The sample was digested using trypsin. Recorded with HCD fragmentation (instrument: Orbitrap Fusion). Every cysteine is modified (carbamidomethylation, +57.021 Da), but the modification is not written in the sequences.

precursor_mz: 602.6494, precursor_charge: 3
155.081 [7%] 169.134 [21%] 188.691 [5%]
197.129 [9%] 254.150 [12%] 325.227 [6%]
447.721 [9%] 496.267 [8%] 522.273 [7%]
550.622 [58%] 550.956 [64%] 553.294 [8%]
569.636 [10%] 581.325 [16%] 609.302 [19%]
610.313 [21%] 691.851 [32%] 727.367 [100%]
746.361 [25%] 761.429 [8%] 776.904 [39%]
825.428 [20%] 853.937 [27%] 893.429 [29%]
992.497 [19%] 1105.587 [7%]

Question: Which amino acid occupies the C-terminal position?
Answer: That is arginine (R).

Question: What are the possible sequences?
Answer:
#1 VGPVAYNLVFHSSPYR [99%]

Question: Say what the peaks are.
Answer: 522.273 = y_4+, 609.302 = y_5+, 746.361 = y_6+, 893.429 = y_7+, 992.497 = y_8+, 1105.587 = y_9+, 553.294 = y_9++, 610.313 = y_10++, 691.851 = y_11++, 727.367 = y_12++, 776.904 = y_13++, 825.428 = y_14++, 550.622 = y_14+++, 853.937 = y_15++, 254.150 = b_3+, 155.081 = internal GP, 169.134 = internal PV-CO, 197.129 = internal PV, 550.956 = y_14+++ 13C